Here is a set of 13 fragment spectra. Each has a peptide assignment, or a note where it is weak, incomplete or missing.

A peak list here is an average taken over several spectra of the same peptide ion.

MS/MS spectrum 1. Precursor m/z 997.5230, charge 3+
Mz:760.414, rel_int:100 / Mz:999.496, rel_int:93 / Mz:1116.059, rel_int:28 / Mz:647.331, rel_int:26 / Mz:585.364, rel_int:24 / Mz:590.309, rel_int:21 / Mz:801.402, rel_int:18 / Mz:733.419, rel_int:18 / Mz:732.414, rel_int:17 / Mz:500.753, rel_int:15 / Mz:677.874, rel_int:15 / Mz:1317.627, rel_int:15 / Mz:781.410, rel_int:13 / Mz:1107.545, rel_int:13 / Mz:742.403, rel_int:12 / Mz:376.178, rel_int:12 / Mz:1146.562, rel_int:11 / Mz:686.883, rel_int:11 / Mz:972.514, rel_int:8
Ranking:
* FVELTGIPVTTTLMGLGNFPSDDPLSLR (high, 90%)
Modified residues: none
Peak assignments: b3 at 376.178 | y5 at 585.364 | b5 at 590.309 | b6 at 647.331 | a7 at 732.414 | b7-H2O at 742.403 | b7 at 760.414 | y9 at 999.496 | y21-NH3 2+ at 1107.545 | y21 2+ at 1116.059 | y10 at 1146.562 | y12 at 1317.627

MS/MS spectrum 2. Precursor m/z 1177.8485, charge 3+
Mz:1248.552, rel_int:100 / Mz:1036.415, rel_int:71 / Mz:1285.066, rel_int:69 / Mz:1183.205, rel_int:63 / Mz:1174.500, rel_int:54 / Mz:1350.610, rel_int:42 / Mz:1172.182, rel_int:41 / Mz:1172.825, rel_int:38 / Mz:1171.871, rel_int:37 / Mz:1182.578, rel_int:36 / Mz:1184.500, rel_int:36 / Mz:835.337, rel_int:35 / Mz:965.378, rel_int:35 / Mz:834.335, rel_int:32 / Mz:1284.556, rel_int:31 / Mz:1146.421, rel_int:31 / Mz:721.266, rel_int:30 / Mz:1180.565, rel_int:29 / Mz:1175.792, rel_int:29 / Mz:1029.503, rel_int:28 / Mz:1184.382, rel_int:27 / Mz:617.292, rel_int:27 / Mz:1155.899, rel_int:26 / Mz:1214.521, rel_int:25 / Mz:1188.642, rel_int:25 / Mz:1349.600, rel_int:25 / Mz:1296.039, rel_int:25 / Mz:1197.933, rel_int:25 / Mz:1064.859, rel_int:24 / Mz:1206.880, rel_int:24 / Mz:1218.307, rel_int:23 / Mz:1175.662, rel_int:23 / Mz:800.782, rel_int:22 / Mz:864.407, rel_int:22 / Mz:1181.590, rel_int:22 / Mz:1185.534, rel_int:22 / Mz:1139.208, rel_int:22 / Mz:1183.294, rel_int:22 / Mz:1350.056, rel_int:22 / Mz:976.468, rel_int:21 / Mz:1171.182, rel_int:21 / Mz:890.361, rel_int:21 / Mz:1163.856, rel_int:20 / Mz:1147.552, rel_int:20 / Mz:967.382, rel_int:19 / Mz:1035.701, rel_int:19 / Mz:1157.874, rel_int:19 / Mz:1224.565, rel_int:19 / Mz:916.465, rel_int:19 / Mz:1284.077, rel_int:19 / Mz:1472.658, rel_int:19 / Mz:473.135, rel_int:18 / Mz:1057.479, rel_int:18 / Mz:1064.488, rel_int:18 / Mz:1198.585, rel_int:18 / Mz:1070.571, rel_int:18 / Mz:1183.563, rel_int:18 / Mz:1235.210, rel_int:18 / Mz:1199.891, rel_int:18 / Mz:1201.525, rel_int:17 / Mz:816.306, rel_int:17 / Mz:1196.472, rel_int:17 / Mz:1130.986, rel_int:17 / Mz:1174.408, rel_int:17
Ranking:
* GC[Carbamidomethyl]DASVMLMAPNGDDESHSGADATLSPDAVDAINK (low, 60%)
Peak assignments: b5-H2O at 473.135 | b7 at 721.266 | b8-H2O at 816.306 | b8 at 834.335 | b9 at 965.378 | y10 at 1029.503 | b10 at 1036.415 | prec-H2O 3+ at 1171.871 | prec-NH3 3+ at 1172.182 | y25 2+ at 1248.552 | y26 2+ at 1284.077 | y27 2+ at 1349.600

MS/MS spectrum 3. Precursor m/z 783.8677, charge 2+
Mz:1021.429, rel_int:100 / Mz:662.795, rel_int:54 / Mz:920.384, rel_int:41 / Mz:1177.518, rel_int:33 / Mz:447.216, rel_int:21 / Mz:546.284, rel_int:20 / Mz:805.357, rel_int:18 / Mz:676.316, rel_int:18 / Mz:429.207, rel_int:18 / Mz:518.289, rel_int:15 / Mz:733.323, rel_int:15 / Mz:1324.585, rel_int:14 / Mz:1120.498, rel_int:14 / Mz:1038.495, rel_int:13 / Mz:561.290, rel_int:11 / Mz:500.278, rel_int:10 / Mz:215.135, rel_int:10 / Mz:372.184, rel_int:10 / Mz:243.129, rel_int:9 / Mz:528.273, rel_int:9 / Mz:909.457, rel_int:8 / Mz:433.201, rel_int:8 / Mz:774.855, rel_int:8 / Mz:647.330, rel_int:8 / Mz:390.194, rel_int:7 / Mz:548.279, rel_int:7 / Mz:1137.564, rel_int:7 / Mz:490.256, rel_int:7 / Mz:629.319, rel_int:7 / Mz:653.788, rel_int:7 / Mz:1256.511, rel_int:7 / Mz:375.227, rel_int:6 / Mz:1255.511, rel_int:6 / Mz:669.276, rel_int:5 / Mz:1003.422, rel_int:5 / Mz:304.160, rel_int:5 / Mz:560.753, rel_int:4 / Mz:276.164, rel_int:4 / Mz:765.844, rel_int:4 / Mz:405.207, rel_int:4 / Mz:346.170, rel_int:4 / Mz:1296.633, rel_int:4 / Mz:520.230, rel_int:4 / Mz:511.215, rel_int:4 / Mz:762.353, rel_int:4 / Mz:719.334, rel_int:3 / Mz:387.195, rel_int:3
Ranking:
* EIFGVTDEDADSLR (very high, 99%)
Modified residues: none
Peak assignments: a2 at 215.135 | b2 at 243.129 | int FGV at 304.160 | b3-H2O at 372.184 | y3 at 375.227 | b3 at 390.194 | int FGVT at 405.207 | b4-H2O at 429.207 | b4 at 447.216 | y4 at 490.256 | y9 2+ at 511.215 | a5 at 518.289 | b5-H2O at 528.273 | b5 at 546.284 | y10 2+ at 560.753 | y5 at 561.290 | b6-H2O at 629.319 | b6 at 647.330 | y12-H2O 2+ at 653.788 | y12 2+ at 662.795 | y6 at 676.316 | y13 2+ at 719.334 | b7 at 762.353 | prec-H2O 2+ at 774.855 | y7 at 805.357 | y8 at 920.384 | y9-H2O at 1003.422 | y9 at 1021.429 | y10 at 1120.498 | y11 at 1177.518 | y12 at 1324.585

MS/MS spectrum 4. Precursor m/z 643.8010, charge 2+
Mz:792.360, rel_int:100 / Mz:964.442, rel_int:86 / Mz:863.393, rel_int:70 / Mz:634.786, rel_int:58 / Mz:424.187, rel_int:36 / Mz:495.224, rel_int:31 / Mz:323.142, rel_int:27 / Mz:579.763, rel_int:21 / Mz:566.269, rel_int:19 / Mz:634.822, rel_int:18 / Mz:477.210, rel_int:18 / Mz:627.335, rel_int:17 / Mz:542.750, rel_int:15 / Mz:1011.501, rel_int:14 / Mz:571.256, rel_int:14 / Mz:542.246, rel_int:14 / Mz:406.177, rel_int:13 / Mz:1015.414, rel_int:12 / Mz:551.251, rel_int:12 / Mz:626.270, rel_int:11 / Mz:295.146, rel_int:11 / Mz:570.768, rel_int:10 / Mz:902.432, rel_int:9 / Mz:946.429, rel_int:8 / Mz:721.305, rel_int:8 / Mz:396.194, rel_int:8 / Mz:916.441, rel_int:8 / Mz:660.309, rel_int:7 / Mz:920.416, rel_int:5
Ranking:
* GAGHTAPEYMPR (very high, 99%)
Modified residues: none
Peak assignments: a4 at 295.146 | b4 at 323.142 | a5 at 396.194 | b5-H2O at 406.177 | b5 at 424.187 | b6-H2O at 477.210 | b6 at 495.224 | y9-H2O 2+ at 542.246 | y9-H2O 2+ isotope at 542.750 | y9 2+ at 551.251 | y4 at 566.269 | y10-NH3 2+ at 571.256 | y10 2+ at 579.763 | prec-H2O 2+ at 634.786 | y6 at 792.360 | y7 at 863.393 | y8-H2O at 946.429 | y8 at 964.442 | b10 at 1015.414

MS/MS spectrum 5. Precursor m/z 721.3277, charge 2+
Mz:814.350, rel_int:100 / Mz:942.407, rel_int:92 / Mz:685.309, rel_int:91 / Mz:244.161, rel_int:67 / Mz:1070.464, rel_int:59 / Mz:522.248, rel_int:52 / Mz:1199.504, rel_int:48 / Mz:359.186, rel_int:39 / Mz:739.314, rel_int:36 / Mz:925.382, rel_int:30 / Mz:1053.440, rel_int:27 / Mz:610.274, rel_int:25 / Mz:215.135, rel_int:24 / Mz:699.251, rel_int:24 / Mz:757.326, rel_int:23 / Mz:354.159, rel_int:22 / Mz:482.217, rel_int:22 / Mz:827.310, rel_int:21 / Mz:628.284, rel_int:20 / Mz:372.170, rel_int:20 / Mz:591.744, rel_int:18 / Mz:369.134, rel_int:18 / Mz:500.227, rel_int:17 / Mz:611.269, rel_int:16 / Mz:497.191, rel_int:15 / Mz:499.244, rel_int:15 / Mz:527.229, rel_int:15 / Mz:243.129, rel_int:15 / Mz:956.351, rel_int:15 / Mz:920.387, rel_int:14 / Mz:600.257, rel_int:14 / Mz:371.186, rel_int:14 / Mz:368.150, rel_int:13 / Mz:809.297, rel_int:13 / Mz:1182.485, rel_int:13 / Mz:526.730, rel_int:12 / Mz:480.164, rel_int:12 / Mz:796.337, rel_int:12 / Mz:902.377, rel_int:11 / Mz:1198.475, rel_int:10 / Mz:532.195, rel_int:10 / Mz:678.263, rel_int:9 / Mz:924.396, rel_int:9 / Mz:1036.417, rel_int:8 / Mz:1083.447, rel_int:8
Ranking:
* ELEQQEYYDPK (very high, 99%)
Modified residues: none
Peak assignments: a2 at 215.135 | b2 at 243.129 | y2 at 244.161 | b3-H2O at 354.159 | y3 at 359.186 | int LEQ at 371.186 | b3 at 372.170 | b4-H2O at 482.217 | int LEQQ at 499.244 | b4 at 500.227 | y4 at 522.248 | y8-H2O 2+ at 526.730 | y8-H2O 2+ isotope at 527.229 | y9-NH3 2+ at 591.744 | y9 2+ at 600.257 | b5-H2O at 610.274 | b5-H2O isotope at 611.269 | b5 at 628.284 | y5 at 685.309 | b6-H2O at 739.314 | b6 at 757.326 | y6-H2O at 796.337 | y6 at 814.350 | b7-H2O at 902.377 | b7 at 920.387 | y7-H2O at 924.396 | y7-NH3 at 925.382 | y7 at 942.407 | y8-NH3 at 1053.440 | y8 at 1070.464 | b8 at 1083.447 | y9-NH3 at 1182.485 | b9 at 1198.475 | y9 at 1199.504

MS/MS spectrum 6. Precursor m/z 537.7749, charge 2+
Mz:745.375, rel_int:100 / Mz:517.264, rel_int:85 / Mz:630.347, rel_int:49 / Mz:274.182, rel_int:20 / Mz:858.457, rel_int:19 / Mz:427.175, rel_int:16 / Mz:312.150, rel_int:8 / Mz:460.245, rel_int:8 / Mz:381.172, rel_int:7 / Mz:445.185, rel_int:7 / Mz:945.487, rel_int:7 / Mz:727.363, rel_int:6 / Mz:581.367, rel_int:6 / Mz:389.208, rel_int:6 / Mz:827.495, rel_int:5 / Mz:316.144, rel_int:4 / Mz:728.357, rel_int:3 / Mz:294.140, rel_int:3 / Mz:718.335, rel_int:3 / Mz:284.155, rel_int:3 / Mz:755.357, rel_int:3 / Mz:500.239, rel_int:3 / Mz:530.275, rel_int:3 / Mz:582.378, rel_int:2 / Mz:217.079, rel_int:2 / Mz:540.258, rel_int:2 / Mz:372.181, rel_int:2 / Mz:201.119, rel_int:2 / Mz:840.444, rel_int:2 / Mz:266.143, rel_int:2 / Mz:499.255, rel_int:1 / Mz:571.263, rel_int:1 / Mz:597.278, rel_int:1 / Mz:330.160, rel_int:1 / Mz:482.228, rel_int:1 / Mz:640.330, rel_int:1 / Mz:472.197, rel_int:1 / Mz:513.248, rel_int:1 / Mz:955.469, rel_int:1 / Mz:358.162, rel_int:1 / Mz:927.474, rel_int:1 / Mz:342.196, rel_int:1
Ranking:
* ESIDLGADVR (very high, 99%)
Modified residues: none
Peak assignments: int SI at 201.119 | b2 at 217.079 | y2 at 274.182 | b3-H2O at 312.150 | int SID at 316.144 | b3 at 330.160 | int IDL at 342.196 | y3-NH3 at 372.181 | y3 at 389.208 | b4-H2O at 427.175 | b4 at 445.185 | y4 at 460.245 | y5-H2O at 499.255 | y5-NH3 at 500.239 | y5 at 517.264 | b5-H2O at 540.258 | b6-H2O at 597.278 | y6 at 630.347 | y7-H2O at 727.363 | y7-H2O isotope at 728.357 | y7 at 745.375 | y8-H2O at 840.444 | y8 at 858.457 | y9-H2O at 927.474 | y9 at 945.487

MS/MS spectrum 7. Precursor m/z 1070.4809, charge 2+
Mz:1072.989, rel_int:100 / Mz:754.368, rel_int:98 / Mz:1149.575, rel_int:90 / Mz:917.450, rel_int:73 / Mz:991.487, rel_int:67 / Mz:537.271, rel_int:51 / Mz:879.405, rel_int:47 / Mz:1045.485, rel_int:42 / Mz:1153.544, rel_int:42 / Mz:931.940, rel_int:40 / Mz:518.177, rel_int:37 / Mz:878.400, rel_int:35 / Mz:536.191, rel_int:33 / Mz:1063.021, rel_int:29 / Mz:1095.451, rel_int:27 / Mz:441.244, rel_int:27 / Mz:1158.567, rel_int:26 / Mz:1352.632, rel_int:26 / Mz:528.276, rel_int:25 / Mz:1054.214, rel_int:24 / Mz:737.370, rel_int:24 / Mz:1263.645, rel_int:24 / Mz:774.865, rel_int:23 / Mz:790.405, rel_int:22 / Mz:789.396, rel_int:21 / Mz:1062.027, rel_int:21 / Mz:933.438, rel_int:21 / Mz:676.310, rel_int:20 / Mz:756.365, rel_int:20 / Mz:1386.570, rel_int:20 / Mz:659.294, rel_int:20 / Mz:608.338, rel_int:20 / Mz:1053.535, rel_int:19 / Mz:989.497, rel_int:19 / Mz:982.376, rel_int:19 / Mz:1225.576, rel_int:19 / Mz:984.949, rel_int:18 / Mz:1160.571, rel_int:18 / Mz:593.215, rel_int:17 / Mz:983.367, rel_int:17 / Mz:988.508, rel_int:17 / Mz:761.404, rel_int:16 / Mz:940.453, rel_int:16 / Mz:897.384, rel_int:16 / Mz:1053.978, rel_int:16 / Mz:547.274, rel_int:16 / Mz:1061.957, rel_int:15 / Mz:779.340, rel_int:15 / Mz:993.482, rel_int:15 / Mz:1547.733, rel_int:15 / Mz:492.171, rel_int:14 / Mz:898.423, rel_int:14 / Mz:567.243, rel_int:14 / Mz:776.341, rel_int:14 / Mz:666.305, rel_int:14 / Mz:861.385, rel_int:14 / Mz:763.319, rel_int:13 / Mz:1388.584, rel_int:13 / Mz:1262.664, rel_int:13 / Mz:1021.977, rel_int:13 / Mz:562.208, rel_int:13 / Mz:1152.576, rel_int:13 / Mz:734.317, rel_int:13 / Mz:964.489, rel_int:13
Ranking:
* GDFTDGPYEIQYPESFFK (high, 90%)
Modified residues: none
Peak assignments: y3 at 441.244 | b5-H2O at 518.177 | y4 at 528.276 | b5 at 536.191 | b6 at 593.215 | y6 at 754.368 | b9 at 982.376 | b9 isotope at 983.367 | y8 at 1045.485 | prec-NH3 2+ at 1061.957 | b10 at 1095.451 | y9 at 1158.567 | b12 at 1386.570 | y12 at 1547.733

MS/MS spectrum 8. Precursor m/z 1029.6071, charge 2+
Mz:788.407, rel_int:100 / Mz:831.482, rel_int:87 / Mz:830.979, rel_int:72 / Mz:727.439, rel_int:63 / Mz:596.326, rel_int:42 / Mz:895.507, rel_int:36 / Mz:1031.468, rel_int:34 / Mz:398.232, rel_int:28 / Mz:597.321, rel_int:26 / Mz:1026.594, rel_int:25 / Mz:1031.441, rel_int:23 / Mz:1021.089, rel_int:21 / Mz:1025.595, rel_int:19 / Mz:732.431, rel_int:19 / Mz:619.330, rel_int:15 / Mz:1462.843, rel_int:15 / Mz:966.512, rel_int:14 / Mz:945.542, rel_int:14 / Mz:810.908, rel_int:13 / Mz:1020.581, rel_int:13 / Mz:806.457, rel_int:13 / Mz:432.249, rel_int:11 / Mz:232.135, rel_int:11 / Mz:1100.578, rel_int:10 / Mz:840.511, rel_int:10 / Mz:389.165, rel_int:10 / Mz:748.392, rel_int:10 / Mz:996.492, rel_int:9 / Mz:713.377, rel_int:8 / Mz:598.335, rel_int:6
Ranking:
* GIVQPTPIQVQGLPVVLSGR (high, 90%)
Modified residues: none
Peak assignments: y2 at 232.135 | b4 at 398.232 | y4 at 432.249 | b6 at 596.326 | b6 isotope at 597.321 | y7 at 727.439 | b8 at 806.457 | y16 2+ at 830.979 | y16 2+ isotope at 831.482 | y8 at 840.511 | prec-H2O 2+ at 1020.581 | prec-NH3 2+ at 1021.089 | y10 at 1025.595 | y10 isotope at 1026.594 | y14 at 1462.843

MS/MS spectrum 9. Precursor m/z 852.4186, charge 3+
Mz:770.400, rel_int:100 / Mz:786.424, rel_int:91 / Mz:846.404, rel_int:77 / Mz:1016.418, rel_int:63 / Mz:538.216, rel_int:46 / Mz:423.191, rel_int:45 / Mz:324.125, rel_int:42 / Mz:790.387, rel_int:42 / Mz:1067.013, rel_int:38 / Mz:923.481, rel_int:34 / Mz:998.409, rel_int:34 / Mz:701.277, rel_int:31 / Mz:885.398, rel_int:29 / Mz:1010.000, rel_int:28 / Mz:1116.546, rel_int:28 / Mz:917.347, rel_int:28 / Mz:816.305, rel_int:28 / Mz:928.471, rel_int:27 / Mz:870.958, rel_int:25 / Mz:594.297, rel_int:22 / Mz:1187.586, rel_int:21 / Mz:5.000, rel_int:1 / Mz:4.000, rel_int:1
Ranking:
* EGHVDYDTVPGVVYTHPEVASVGK (high, 90%)
Modified residues: none
Peak assignments: b3 at 324.125 | b4 at 423.191 | b5 at 538.216 | y11 2+ at 594.297 | b6 at 701.277 | y15 2+ at 770.400 | y8 at 786.424 | y22 3+ at 790.387 | b7 at 816.305 | prec-H2O 3+ at 846.404 | b16 2+ at 885.398 | b8 at 917.347 | y9 at 923.481 | b9-H2O at 998.409 | b9 at 1016.418 | y20 2+ at 1067.013 | y21 2+ at 1116.546 | y11 at 1187.586

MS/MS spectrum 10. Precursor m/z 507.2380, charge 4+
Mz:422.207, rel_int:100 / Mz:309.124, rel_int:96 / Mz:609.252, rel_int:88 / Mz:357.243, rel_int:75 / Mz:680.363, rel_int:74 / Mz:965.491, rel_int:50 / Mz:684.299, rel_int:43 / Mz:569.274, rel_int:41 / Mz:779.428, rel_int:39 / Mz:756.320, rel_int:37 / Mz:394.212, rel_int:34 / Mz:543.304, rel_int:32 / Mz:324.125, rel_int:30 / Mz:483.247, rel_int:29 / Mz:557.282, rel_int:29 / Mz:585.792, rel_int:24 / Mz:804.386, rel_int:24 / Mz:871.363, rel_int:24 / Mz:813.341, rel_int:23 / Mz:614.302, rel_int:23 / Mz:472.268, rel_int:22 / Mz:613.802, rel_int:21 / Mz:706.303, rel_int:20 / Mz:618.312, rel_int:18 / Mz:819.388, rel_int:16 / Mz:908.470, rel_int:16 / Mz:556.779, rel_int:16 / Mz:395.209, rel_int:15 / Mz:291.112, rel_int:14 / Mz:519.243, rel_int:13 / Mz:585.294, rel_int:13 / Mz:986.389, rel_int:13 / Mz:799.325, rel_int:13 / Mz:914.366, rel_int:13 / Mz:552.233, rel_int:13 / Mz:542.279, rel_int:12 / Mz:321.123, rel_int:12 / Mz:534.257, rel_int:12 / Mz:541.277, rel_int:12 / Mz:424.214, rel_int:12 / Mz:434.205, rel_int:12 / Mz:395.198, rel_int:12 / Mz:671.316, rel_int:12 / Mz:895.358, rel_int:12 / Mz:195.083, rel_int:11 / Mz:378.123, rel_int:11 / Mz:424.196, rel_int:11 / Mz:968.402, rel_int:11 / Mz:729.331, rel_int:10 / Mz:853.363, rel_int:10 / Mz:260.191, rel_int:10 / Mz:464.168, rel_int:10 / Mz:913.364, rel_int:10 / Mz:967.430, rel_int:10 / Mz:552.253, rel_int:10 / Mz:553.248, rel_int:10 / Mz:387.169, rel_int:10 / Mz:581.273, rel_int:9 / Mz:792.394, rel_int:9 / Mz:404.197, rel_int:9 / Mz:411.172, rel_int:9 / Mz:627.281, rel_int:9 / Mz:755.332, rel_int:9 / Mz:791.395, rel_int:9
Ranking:
* GHN[Deamidated]IFDDGGFGEVHADPIK (very high, 99%)
Modified residues: deamidation on N3
Peak assignments: b2 at 195.083 | y2 at 260.191 | int HAD at 324.125 | y3 at 357.243 | int FDD at 378.123 | y4 at 472.268 | y9 2+ at 483.247 | y5 at 543.304 | b5-H2O at 552.253 | y10 2+ at 556.779 | y11 2+ at 585.294 | y12 2+ at 613.802 | y12 2+ isotope at 614.302 | b18 3+ at 627.281 | y13 2+ at 671.316 | y6 at 680.363 | y7 at 779.428 | y8 at 908.470 | b9 at 914.366 | y9 at 965.491

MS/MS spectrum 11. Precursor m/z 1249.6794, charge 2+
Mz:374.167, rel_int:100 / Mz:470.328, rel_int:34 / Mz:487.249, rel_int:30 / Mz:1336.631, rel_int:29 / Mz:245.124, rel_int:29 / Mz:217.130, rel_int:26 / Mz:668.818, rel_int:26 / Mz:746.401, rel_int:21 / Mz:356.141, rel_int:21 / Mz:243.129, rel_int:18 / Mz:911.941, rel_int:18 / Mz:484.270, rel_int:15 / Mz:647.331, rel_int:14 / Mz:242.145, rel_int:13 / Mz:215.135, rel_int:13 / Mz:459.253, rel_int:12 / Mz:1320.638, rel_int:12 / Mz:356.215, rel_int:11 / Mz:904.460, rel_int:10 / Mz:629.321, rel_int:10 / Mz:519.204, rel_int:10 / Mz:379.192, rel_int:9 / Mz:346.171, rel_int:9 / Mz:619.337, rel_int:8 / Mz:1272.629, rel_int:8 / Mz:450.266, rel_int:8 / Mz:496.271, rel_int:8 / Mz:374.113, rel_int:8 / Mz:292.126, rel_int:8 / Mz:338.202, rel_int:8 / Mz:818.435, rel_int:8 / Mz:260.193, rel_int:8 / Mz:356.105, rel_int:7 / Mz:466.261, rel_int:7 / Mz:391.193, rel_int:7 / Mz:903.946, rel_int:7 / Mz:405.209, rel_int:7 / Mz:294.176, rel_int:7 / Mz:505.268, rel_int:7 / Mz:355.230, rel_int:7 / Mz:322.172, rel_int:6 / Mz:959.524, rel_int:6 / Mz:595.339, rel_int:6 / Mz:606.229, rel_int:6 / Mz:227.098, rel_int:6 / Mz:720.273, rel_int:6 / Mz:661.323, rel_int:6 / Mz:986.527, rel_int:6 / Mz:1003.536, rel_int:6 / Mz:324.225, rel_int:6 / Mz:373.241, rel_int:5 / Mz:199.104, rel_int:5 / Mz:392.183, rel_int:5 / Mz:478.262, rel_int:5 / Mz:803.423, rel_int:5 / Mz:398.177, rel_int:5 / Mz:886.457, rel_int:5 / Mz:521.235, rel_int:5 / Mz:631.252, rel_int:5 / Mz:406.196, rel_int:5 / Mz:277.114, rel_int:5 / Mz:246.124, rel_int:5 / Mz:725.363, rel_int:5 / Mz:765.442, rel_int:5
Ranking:
* EPIGVVGLITPWNYPLLMATWK (high, 90%)
Modified residues: none
Peak assignments: a2 at 199.104 | b2 at 227.098 | b3-H2O at 322.172 | b4-H2O at 379.192 | b5-H2O at 478.262 | b5 at 496.271 | y4 at 505.268 | b6 at 595.339 | b8 at 765.442 | y8 at 959.524

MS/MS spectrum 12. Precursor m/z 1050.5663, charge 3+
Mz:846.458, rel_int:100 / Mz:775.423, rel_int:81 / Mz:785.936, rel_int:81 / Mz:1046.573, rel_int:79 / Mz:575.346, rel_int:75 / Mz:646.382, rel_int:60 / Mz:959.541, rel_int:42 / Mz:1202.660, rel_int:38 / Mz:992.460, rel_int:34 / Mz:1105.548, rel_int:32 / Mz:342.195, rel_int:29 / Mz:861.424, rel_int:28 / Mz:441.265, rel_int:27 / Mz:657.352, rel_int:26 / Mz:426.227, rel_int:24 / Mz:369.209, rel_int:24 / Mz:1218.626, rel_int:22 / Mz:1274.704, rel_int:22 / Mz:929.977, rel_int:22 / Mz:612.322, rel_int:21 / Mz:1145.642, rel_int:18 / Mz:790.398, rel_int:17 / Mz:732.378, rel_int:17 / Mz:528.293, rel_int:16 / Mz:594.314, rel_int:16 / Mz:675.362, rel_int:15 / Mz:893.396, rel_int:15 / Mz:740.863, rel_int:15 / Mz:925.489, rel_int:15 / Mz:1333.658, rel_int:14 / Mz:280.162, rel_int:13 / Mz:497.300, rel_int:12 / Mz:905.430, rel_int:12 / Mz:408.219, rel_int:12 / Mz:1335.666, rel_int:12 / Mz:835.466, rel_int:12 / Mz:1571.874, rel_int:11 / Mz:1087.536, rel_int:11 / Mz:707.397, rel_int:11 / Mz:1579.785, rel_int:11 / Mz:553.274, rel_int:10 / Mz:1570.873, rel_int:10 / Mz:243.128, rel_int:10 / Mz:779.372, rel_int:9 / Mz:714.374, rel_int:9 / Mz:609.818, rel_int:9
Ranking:
* ELVVSFGEMLIDFVPTVAGVSLAEAPAFLK (very high, 99%)
Modified residues: none; Protein match: Fructokinase-1 (FRK1, Q6XZ79); Protein's organism: Zea mays
Peak assignments: b2 at 243.128 | b3 at 342.195 | int PTVA at 369.209 | int PTVAG at 426.227 | b4 at 441.265 | b5 at 528.293 | y5 at 575.346 | y6 at 646.382 | b6-H2O at 657.352 | b6 at 675.362 | b7-H2O at 714.374 | b7 at 732.378 | y7 at 775.423 | y16 2+ at 785.936 | y17 2+ at 835.466 | y8 at 846.458 | b8 at 861.424 | y9 at 959.541 | b9 at 992.460 | y10 at 1046.573 | b10-H2O at 1087.536 | b10 at 1105.548 | y11 at 1145.642 | y12 at 1202.660 | b11 at 1218.626 | b12 at 1333.658 | y16 at 1570.873 | y16 isotope at 1571.874 | b14 at 1579.785

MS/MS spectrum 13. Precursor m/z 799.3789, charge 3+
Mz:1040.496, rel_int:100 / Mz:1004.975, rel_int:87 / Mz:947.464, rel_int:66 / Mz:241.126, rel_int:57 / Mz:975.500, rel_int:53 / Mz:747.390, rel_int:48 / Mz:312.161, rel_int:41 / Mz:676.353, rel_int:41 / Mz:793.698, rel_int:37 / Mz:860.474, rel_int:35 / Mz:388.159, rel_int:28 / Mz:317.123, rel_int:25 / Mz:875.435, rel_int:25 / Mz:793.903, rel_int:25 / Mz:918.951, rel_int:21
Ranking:
* GAGMADGSYTIM[Oxidation]HLDLASLDSVR (high, 90%)
Modified residues: oxidation on M12
Peak assignments: b4 at 317.123 | b5 at 388.159 | y6 at 676.353 | y7 at 747.390 | prec-NH3 3+ at 793.698 | y14 2+ at 793.903 | y8 at 860.474 | y15 2+ at 875.435 | y16 2+ at 918.951 | y17 2+ at 947.464 | y9 at 975.500 | y18 2+ at 1004.975 | y19 2+ at 1040.496

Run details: The sample is from Zea mays. Which fragmentation method? CID.